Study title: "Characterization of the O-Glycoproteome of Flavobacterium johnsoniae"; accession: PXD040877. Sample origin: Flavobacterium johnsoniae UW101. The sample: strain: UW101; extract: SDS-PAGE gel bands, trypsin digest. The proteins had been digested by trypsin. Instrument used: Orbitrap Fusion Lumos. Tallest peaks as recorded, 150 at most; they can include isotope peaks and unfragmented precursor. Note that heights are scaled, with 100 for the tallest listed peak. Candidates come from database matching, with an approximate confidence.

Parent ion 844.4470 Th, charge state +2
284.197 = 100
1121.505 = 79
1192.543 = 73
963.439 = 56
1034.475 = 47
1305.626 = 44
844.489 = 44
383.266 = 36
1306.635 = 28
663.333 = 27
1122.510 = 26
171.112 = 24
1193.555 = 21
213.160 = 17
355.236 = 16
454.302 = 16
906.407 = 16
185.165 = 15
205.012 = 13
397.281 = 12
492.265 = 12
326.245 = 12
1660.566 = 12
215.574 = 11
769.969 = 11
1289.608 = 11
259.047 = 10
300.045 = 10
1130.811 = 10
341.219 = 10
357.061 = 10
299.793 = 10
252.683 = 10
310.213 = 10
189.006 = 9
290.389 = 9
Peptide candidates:
1) GILVLASAGNEGNTTE(me)K, good, 85%
Theoretical neutral mass: 1686.8788 Da
Cleavages seen: 10 of 16
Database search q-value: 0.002
From protein: Peptidase S8 and S53, subtilisin, kexin, sedolisin (Fjoh_2389, A5FHB0)
Neutral mass: 1686.879 Da
Residues whose order the peaks leave open: G1-I2, N10-E11, G12-N13, T14-K17
Assignments: 171.112 (b2); 185.165 (internal-LV-CO); 213.160 (internal-LV); 284.197 (b3); 326.245 (internal-ILV); 383.266 (b4); 397.281 (internal-LVLA); 492.265 (y4); 663.333 (y6); 906.407 (y8); 963.439 (y9); 1034.475 (y10); 1121.505 (y11); 1122.510 (y11 13C); 1192.543 (y12); 1193.555 (y12 13C); 1305.626 (y13); 1306.635 (y13 13C)